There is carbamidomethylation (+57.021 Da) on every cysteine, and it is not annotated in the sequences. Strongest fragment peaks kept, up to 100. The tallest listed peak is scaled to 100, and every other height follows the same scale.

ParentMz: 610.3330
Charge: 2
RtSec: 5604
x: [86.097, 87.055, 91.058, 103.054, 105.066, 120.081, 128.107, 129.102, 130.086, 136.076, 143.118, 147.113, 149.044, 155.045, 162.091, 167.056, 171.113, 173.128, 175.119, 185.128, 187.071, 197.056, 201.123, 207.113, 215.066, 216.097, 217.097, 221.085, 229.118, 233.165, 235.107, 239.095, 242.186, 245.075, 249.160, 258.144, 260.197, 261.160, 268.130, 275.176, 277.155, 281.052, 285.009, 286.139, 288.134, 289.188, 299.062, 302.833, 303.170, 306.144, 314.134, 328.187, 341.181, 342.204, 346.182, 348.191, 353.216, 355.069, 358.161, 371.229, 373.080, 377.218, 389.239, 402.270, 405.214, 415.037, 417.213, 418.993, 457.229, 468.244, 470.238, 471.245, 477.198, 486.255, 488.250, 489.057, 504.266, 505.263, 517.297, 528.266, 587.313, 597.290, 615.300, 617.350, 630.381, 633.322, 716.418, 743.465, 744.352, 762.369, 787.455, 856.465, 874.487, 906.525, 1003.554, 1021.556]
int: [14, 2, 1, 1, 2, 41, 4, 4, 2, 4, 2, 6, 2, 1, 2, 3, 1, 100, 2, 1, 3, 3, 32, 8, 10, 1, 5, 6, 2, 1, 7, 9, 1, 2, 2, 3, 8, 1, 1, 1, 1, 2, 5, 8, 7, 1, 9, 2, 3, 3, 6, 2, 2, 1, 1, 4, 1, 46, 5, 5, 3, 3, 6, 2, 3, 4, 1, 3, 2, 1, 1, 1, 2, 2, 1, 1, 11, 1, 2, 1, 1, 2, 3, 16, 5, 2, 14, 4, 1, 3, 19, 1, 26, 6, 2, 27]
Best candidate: (ac)-DGVYILDLAAK, probability 0.75
Measured neutral mass: 1218.651 Da
What each peak is:
86.097  immonium L/I
129.102  y1-H2O
130.086  y1-NH3
136.076  immonium Y
147.113  y1
187.071  a2
197.056  b2-H2O
201.123  y2-NH3
215.066  b2
286.139  a3
289.188  y3
314.134  b3
402.270  y4
477.198  b4
517.297  y5
630.381  y6
743.465  y7
906.525  y8

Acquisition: The sample is from Mus musculus. Enzyme used for proteolysis: trypsin. Fragmentation: HCD.